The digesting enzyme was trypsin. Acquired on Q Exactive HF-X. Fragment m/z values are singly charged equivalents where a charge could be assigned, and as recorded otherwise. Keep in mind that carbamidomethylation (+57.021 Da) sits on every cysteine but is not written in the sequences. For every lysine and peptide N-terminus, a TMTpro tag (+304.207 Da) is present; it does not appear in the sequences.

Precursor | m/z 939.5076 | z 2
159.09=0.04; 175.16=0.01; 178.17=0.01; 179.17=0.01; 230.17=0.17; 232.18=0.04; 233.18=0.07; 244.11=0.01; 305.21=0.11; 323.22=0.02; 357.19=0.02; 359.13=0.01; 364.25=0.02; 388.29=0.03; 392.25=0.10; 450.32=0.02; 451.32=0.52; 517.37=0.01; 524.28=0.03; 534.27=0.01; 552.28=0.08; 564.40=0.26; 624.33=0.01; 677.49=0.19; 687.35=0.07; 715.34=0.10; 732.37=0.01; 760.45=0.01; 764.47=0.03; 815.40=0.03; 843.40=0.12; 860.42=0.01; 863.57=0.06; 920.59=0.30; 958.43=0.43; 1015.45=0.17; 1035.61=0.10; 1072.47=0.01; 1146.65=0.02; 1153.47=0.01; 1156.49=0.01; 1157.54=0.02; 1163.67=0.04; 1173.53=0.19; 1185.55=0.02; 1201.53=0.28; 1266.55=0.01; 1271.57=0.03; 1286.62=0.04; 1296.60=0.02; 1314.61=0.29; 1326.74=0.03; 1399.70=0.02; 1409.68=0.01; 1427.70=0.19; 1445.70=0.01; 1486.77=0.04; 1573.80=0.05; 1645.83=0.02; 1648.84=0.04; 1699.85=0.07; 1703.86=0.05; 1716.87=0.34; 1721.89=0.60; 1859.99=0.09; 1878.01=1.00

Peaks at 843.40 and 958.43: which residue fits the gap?
The step is 115.03; aspartate (D) has residue mass 115.03 and matches it.

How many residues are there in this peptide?
A total of 10 residues.

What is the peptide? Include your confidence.
SCYQDGWLIK (secure)

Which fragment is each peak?
159.09 immonium W; 244.11 int(GW); 305.21 tag ion; 357.19 int(GWL); 359.13 int(DGW); 364.25 a1; 392.25 b1; 451.32 y1; 524.28 a2; 534.27 b2-H2O; 552.28 b2; 564.40 y2; 677.49 y3; 687.35 a3; 715.34 b3; 815.40 a4; 843.40 b4; 863.57 y4; 920.59 y5; 958.43 b5; 1015.45 b6; 1035.61 y6; 1146.65 y7-NH3; 1163.67 y7; 1173.53 a7; 1201.53 b7; 1286.62 a8; 1296.60 b8-H2O; 1314.61 b8; 1326.74 y8; 1399.70 a9; 1409.68 b9-H2O; 1427.70 b9; 1486.77 y9; 1878.01 prec

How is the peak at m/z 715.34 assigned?
m/z 715.34 is due to b3, that is, the first 3 residues (SCY), charge 1+.

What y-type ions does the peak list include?
y1, y2, y3, y4, y5, y6, y7, y8 and y9.